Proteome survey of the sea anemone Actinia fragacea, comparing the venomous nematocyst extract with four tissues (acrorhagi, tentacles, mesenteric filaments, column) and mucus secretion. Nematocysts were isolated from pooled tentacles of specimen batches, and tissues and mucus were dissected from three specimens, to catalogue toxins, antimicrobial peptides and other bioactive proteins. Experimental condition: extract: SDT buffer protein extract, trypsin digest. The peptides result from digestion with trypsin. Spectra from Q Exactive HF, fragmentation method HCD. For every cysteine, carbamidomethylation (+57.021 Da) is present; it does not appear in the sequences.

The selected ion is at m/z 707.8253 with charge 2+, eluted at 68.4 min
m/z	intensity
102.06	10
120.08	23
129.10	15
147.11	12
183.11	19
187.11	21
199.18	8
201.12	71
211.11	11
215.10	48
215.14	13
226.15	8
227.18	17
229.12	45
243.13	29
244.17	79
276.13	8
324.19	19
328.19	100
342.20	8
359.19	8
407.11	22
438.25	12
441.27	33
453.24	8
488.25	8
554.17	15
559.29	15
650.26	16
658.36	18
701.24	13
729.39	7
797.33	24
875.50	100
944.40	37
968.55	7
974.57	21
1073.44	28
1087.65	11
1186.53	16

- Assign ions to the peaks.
  147.11 (y(1)+), 244.17 (y(2)+), 359.19 (y(3)+), 650.26 (y(5)+), 797.33 (y(6)+), 944.40 (y(7)+), 1073.44 (y(8)+), 1186.53 (y(9)+), 229.12 (b(2)+), 342.20 (b(3)+), 129.10 (y(1)-H2O+), 226.15 (y(2)-H2O+), 211.11 (b(2)-H2O+), 324.19 (b(3)-H2O+), 453.24 (b(4)-H2O+), 102.06 (a(1)+), 201.12 (a(2)+), 215.14 (int LE-CO), 243.13 (int LE), 407.11 (int CMD), 554.17 (int FCMD), 120.08 (F immonium)

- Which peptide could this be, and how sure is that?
  EVLEFFCMDPK, probability 99%
Another precursor seems to contribute: DVIIVPGYGLAVAK, charge 2, m/z 707.92; its peaks: 215.10 (b(2)+), 328.19 (b(3)+), 441.27 (b(4)+), 875.50 (y(9)+), 974.57 (y(10)+), 1087.65 (y(11)+)